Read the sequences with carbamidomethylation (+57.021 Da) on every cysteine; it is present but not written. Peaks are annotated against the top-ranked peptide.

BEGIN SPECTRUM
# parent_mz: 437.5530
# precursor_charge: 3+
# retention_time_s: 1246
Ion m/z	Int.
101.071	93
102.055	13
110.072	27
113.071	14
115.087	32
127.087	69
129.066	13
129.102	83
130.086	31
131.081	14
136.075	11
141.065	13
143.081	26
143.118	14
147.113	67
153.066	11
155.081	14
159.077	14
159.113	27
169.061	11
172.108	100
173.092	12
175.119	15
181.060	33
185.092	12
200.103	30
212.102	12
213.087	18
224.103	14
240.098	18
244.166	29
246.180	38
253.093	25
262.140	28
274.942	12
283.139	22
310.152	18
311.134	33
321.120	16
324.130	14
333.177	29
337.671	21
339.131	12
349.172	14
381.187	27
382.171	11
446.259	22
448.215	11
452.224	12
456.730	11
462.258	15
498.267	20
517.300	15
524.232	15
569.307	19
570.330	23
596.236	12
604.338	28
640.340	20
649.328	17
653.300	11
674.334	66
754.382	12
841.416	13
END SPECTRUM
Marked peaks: 147.113 y1 +K; 246.180 y2 +V; 498.267 y4 +HD; 569.307 y5 +A; 640.340 y6 +A; 754.382 y7 +N; 841.416 y8 +S; 456.730 y9++ +A; 129.102 y1-H2O; 130.086 y1-NH3; 448.215 y9-NH3++; 169.061 b2-NH3; 240.098 b3-NH3; 310.152 b4-H2O; 311.134 b4-NH3; 381.187 b5-H2O; 382.171 b5-NH3; 452.224 b6-H2O; 653.300 b8-H2O; 524.232 b12-H2O++; 101.071 a1; 200.103 int(GAA); 324.130 int(AHD); 110.072 imm H
Best match: QGAAAASNAAHDVK (very strong, 99%)
Modified residues: none; Formula: C53H87N19O20; Theoretical neutral mass: 1309.6375 Da; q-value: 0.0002; Protein: Uncharacterized protein (D9Q98_001403, A0A9D4U1S6); Protein positions: 184-197

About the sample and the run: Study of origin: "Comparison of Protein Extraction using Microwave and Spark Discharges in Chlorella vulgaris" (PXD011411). Source organism: Chlorella vulgaris. The sample: material: whole cells; treatment: spark discharge; extract: pellet; time: directly processed. Digest: trypsin. Data were collected with HCD fragmentation on Q Exactive.